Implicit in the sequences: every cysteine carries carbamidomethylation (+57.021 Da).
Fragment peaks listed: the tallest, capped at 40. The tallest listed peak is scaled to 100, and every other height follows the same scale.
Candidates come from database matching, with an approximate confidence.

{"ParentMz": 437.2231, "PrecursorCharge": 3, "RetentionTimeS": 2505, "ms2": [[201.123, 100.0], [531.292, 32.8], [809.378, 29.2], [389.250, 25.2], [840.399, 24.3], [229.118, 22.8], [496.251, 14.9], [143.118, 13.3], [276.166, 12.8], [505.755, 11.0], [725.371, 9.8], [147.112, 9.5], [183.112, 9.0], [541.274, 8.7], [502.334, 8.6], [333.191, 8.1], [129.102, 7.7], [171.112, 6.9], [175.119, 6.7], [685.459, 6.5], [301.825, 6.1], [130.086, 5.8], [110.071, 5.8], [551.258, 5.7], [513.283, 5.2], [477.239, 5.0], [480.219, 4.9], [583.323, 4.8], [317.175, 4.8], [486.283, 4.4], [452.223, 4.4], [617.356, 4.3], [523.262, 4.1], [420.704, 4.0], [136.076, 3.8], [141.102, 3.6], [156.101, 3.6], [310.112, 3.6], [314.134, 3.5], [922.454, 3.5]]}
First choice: DLAGLDGHPTWK
Conf.: secure
Modifications: none
Error: +0.9 ppm
Explained intensity: 61%
Source protein: Uncharacterized protein (SMACR_04104, A0A8S8ZM14)
Location: 236-247
Species: Sordaria macrospora
Neutral mass: 1308.647 Da
Termini: one end was not made by the enzyme
Order not fixed by the main ion series: D1-L2, G4-L5, G7-H8, P9-T10
Peak assignments: 147.112 -> y1 | 333.191 -> y2 | 531.292 -> y4 | 725.371 -> y6 | 840.399 -> y7 | 420.704 -> y7^2 | 505.755 -> y9^2 | 541.274 -> y10^2 | 229.118 -> b2 | 129.102 -> y1-H2O | 130.086 -> y1-NH3 | 513.283 -> y4-H2O | 201.123 -> a2 | 143.118 -> internal-GL-CO | 171.112 -> internal-GL | 310.112 -> internal-DGH | 110.071 -> immonium H

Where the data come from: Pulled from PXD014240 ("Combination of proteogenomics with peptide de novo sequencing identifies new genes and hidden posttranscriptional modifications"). Sample species: Sordaria macrospora. The proteins were cleaved with trypsin.